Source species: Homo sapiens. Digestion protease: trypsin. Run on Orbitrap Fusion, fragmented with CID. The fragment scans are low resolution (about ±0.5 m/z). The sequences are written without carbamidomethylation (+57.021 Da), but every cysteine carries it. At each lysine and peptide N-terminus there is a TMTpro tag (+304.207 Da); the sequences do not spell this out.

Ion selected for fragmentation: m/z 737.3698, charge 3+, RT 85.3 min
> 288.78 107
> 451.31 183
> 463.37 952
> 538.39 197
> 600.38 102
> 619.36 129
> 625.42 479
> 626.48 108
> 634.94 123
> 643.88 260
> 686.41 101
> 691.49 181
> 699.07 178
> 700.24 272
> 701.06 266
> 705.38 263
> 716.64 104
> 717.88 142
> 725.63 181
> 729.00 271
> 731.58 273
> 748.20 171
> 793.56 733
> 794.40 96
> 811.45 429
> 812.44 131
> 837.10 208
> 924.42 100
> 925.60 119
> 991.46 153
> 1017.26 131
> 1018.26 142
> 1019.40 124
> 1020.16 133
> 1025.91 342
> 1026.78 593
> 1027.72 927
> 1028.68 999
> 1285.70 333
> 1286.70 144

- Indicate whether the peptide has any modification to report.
  No reportable modification.

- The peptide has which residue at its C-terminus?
  It is lysine (K).

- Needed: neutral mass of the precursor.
  Take the m/z, subtract 1.00728, multiply what remains by 3, and you get 2209.088 Da.

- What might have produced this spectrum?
  1. RDSFDNCSLGESSK [99%]

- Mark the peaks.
  288.78 -> b2^2, 451.31 -> y1, 463.37 -> b5^2, 538.39 -> y2, 600.38 -> b7^2, 625.42 -> y3, 626.48 -> y3 M+1, 691.49 -> b9-H2O^2, 700.24 -> b9^2, 729.00 -> b10^2, 731.58 -> precursor-H2O^3, 793.56 -> b11^2, 811.45 -> y5, 812.44 -> y5 M+1, 837.10 -> b12^2, 924.42 -> y6, 925.60 -> b5, 1285.70 -> y9

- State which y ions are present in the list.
  y1, y2, y3, y5, y6 and y9.

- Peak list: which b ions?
  b2, b5, b7, b9, b10, b11 and b12.